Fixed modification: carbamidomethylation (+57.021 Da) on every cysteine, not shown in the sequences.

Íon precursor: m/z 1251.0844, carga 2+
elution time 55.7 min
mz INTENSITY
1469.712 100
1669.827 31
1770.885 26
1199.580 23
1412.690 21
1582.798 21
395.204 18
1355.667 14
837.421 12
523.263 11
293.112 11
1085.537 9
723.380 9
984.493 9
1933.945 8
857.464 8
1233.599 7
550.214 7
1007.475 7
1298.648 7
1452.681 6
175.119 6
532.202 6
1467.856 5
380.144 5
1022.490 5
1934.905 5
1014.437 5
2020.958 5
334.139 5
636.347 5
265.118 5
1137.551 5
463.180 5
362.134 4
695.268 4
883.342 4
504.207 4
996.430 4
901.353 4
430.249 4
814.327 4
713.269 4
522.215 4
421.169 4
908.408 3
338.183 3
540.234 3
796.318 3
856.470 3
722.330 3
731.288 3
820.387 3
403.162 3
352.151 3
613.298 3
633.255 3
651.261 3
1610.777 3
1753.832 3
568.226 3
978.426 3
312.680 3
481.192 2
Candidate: YESTSYTSIGGGVNTFNSLQGYR - 99%
Mods: none
Formula: C109H161N29O39
Precursor error: +1.4 ppm
Bonds covered: 21 of 22
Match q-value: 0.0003
From protein: Uncharacterized protein (PSYICH_LOCUS240, A0A9P0C900)
Precursor neutral mass: 2500.154 Da
Order not fixed by the main ion series: Y1-E2
Peak annotations: 175.119 y1, 338.183 y2, 395.204 y3, 523.263 y4, 636.347 y5, 723.380 y6, 837.421 y7, 984.493 y8, 1085.537 y9, 1199.580 y10, 1298.648 y11, 1355.667 y12, 1412.690 y13, 1469.712 y14, 1582.798 y15, 1669.827 y16, 1770.885 y17, 1933.945 y18, 2020.958 y19, 293.112 b2, 380.144 b3, 481.192 b4, 568.226 b5, 731.288 b6, 820.387 y7-NH3, 1452.681 y14-NH3, 362.134 b3-H2O, 463.180 b4-H2O, 550.214 b5-H2O, 814.327 b7-H2O, 901.353 b8-H2O, 1014.437 b9-H2O, 265.118 a2, 352.151 a3, 540.234 a5

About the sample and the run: The biological material was derived from Psylliodes chrysocephalus. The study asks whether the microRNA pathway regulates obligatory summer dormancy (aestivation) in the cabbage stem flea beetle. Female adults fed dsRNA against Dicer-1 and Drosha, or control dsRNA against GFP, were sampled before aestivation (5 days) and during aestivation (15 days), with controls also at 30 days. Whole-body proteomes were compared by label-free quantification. The sample: material: whole body, adult females (pool of 4). Protein cleavage by trypsin. Instrument used: Q Exactive. Fragmentation used: HCD.